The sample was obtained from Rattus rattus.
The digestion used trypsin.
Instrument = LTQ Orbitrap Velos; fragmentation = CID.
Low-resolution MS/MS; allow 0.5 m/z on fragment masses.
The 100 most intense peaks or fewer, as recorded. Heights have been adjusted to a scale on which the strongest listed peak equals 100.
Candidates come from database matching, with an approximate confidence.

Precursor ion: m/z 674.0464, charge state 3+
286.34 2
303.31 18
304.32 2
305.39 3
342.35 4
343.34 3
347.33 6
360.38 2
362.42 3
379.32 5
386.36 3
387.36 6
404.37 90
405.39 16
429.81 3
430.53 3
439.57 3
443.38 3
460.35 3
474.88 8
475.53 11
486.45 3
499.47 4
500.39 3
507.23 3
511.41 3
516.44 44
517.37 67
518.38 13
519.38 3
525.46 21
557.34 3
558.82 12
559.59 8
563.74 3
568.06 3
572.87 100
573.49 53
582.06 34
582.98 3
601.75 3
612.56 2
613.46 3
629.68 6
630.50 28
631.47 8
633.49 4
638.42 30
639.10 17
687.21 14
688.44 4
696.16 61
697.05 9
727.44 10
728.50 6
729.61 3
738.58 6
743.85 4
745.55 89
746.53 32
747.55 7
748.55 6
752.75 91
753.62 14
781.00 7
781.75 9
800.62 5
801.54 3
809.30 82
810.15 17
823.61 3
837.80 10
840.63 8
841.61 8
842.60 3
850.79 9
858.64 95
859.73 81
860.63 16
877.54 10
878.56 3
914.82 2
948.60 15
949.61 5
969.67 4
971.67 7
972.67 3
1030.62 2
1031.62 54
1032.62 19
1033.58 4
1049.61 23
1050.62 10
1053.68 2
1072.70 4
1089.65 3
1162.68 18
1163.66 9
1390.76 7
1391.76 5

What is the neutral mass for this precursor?
M = (m/z − 1.00728) × 3 = 2019.117 Da.

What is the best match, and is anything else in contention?
(itraq8)-GIGTDEATIIDIITQR (99%)

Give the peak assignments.
303.31 y(2), 404.37 y(3), 517.37 y(4), 630.50 y(5), 745.55 y(6), 858.64 y(7), 429.81 y(7)++, 971.67 y(8), 486.45 y(8)++, 1072.70 y(9), 362.42 b(1), 475.53 b(2), 633.49 b(4), 877.54 b(6), 948.60 b(7), 474.88 b(7)++, 1049.61 b(8), 525.46 b(8)++, 1162.68 b(9), 582.06 b(9)++, 638.42 b(10)++, 1390.76 b(11), 696.16 b(11)++, 752.75 b(12)++, 809.30 b(13)++, 386.36 y(3)-H2O, 499.47 y(4)-H2O, 612.56 y(5)-H2O, 613.46 y(5)-NH3, 727.44 y(6)-H2O, 840.63 y(7)-H2O, 841.61 y(7)-NH3, 1031.62 b(8)-H2O, 516.44 b(8)-H2O++, 687.21 b(11)-H2O++, 850.79 b(14)-H2O++, 405.39 y(3) isotope, 518.38 y(4) isotope, 631.47 y(5) isotope, 746.53 y(6) isotope, 842.60 y(7)-NH3 isotope, 878.56 b(6) isotope, 949.61 b(7) isotope, 972.67 y(8) isotope, 1032.62 b(8)-H2O isotope, 1050.62 b(8) isotope, 1163.66 b(9) isotope, 1391.76 b(11) isotope

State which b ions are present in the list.
b1, b2, b4, b6, b7, b8, b9, b10, b11, b12 and b13.

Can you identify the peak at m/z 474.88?
For m/z 474.88, the assignment is b(7)++: the first 7 residues (GIGTDEA), charge 2+.